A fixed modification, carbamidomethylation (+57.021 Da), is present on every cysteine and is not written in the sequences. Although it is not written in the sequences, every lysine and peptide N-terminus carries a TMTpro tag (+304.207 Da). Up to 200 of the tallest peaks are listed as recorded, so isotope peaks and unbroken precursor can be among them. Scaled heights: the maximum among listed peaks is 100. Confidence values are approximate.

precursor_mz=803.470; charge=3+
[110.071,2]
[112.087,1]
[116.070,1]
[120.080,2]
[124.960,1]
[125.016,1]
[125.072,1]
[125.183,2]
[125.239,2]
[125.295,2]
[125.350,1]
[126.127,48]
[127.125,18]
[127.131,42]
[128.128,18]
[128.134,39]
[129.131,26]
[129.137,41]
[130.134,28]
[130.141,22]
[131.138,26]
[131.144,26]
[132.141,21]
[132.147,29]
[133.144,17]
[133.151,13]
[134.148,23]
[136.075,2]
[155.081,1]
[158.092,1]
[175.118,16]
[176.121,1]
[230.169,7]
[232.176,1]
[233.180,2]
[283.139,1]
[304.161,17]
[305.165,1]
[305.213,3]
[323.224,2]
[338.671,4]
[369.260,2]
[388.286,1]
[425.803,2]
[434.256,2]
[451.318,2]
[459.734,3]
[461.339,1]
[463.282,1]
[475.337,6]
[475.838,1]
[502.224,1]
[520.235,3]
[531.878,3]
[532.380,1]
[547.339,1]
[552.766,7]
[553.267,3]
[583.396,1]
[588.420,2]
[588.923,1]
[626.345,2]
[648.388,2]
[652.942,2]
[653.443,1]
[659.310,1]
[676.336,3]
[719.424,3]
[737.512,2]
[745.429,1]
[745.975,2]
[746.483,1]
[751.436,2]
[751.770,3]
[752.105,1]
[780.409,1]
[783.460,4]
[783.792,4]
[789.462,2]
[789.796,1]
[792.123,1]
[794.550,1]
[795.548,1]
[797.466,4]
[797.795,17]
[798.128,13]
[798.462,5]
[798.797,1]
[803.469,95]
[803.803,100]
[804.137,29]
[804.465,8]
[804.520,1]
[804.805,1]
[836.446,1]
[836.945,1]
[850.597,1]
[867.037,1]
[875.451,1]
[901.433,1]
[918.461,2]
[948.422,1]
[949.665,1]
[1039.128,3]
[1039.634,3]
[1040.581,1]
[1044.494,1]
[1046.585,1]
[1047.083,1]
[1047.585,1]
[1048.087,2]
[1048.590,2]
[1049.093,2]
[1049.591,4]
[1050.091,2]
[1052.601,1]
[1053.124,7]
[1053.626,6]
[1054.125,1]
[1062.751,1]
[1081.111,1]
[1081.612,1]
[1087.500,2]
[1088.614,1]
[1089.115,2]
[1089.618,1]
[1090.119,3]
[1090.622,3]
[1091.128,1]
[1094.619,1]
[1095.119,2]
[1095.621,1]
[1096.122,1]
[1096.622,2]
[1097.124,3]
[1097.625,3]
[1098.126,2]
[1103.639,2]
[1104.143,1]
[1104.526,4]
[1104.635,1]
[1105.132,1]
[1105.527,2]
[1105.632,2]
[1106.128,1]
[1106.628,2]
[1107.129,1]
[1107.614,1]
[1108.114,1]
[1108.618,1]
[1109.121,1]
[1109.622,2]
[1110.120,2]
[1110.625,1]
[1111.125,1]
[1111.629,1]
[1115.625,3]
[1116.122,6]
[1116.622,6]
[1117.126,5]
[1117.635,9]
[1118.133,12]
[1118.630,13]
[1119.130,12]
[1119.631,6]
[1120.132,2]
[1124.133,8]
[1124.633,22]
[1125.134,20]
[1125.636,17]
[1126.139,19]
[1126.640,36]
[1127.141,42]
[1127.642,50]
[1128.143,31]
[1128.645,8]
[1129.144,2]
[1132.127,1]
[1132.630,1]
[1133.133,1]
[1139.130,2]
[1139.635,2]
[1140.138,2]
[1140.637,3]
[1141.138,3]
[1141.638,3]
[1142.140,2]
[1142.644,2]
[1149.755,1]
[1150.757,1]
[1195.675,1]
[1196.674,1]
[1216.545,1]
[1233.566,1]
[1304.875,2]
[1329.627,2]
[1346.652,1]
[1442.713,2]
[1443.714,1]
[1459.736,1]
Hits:
#1 KLVILEGELERSEER - 99%
Mods: only the fixed ones; Molecular formula: C93[13C]14H184N24[15N]4O33; Matched intensity: 66%; Source protein: Tropomyosin beta chain (TPM2, P07951); Protein positions: 168-182; Protein's organism: Homo sapiens; Residues the ladder does not order: G7-E8, L9-E10, S12-E13
Peak labels:
112.087	imm R-NH3
126.127	tag reporter
127.125	tag reporter
127.131	tag reporter
128.128	tag reporter
128.134	tag reporter
129.131	tag reporter
129.137	tag reporter
130.134	tag reporter
130.141	tag reporter
131.138	tag reporter
131.144	tag reporter
132.141	tag reporter
132.147	tag reporter
133.144	tag reporter
133.151	tag reporter
134.148	tag reporter
158.092	y1-NH3
175.118	y1
176.121	y1 iso1
304.161	y2
305.165	y2 iso1
305.213	intact tag
338.671	y5++
369.260	b1++
425.803	b2++
459.734	y7++
475.337	b3++
475.838	b3++ iso1
502.224	y4-H2O
520.235	y4
531.878	b4++
532.380	b4++ iso1
552.766	y9++
553.267	y9++ iso1
588.420	b5++
588.923	b5++ iso1
652.942	b6++
653.443	b6++ iso1
659.310	y5-NH3
676.336	y5
737.512	b1
745.975	b8++
797.466	p-H2O+++
797.795	p-NH3+++
798.128	p-NH3+++ iso1
798.462	p-NH3+++ iso2
798.797	p-NH3+++ iso3
803.469	p+++
803.803	p+++ iso1
804.137	p+++ iso2
804.465	p+++ iso3
836.446	y14++
836.945	y14++ iso1
850.597	b2
867.037	b10++
901.433	y7-NH3
918.461	y7
949.665	b3
1053.124	b13++
1053.626	b13++ iso1
1054.125	b13++ iso2
1062.751	b4
1087.500	y9-NH3
1104.526	y9
1105.527	y9 iso1
1117.635	b14++
1118.133	b14++ iso1
1118.630	b14++ iso2
1119.130	b14++ iso3
1216.545	y10-NH3
1233.566	y10
1304.875	b6
1329.627	y11-NH3
1346.652	y11
1442.713	y12-NH3
1443.714	y12-NH3 iso1
1459.736	y12

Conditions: Taxon: Homo sapiens. Protein cleavage by trypsin. Instrument and fragmentation method: Orbitrap Exploris 480, HCD.